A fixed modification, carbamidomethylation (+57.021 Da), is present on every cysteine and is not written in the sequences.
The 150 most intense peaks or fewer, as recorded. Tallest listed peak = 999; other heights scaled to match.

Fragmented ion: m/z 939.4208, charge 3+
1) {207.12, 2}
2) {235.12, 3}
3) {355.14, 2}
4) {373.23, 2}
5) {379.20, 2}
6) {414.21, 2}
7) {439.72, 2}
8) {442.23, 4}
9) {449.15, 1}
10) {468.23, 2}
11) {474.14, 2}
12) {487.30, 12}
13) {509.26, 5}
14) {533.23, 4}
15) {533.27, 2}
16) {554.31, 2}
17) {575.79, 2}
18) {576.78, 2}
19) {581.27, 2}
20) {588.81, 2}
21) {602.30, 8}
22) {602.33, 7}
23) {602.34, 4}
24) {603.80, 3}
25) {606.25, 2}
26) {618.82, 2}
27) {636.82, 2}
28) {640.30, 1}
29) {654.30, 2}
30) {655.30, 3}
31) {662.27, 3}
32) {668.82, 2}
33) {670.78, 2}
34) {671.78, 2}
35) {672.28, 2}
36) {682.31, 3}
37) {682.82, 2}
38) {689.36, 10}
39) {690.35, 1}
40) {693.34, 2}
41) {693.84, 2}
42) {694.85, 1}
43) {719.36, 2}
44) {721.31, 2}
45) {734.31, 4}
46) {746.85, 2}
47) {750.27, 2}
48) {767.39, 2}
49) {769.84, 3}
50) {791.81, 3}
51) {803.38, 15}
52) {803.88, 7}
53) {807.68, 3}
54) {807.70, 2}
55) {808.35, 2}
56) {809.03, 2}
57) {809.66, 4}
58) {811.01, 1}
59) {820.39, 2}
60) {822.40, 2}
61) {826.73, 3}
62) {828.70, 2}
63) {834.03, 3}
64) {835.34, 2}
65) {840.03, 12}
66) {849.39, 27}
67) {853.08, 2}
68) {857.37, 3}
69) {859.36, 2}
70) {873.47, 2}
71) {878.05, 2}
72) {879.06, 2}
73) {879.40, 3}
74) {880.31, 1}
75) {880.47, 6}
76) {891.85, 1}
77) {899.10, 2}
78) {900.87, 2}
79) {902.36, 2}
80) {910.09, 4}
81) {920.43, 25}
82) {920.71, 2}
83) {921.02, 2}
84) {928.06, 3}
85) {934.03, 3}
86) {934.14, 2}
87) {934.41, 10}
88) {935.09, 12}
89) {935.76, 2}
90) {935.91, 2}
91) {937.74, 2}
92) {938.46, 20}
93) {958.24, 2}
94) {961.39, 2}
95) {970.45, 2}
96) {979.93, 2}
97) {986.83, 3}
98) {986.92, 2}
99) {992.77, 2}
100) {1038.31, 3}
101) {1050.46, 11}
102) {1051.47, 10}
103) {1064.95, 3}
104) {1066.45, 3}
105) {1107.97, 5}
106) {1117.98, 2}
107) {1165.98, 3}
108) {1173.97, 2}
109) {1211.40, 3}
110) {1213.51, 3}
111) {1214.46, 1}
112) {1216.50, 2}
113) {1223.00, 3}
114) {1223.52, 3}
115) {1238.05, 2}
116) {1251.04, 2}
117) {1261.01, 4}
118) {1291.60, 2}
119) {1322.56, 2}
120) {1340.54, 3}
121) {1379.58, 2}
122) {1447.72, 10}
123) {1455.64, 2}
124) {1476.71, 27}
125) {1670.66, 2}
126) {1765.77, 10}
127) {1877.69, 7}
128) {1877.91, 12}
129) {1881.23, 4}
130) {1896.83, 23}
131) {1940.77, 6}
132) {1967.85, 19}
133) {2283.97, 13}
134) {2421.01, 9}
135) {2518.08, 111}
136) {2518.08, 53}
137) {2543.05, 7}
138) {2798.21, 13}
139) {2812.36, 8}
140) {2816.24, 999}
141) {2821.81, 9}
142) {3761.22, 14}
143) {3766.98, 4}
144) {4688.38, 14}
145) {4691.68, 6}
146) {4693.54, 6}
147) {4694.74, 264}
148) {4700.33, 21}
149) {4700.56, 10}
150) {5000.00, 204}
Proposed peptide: ANIPHAYLHGECIECMACSDNVVR
Posterior probability: 90%
Modified residues: only the fixed ones | Theoretical neutral mass: 2815.2299 Da | Share of listed intensity explained: 60% | Bonds covered: 17 of 23 | Observed mass: 2815.241 Da
Annotation: 379.20 b(4)-NH3, 487.30 y(4), 509.26 b(9)++, 602.30 b(11)++, 602.33 y(5), 606.25 y(10)++, 662.27 y(11)-NH3++, 670.78 y(11)++, 682.31 b(12)++, 682.82 b(12)++ isotope, 689.36 y(6), 767.39 b(7), 803.38 b(14)++, 803.88 b(14)++ isotope, 840.03 y(21)+++, 849.39 y(7), 880.47 b(8), 891.85 y(15)-NH3++, 920.43 y(8), 1107.97 b(19)++, 1213.51 b(21)-H2O++, 1251.04 y(21)-NH3++, 1340.54 y(11), 1476.71 b(13), 1765.77 b(15), 1896.83 b(16), 1967.85 b(17), 2283.97 y(19), 2421.01 y(20), 2518.08 y(21), 2543.05 b(22), 2816.24 parent

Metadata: This one is from Adineta vaga. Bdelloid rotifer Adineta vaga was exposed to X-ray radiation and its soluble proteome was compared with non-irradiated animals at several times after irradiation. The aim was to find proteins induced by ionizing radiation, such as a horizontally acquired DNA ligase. Experimental condition: material: whole animal soluble protein extract. Peptides were produced with trypsin as the protease. Measurements were performed with timsTOF Pro as the instrument.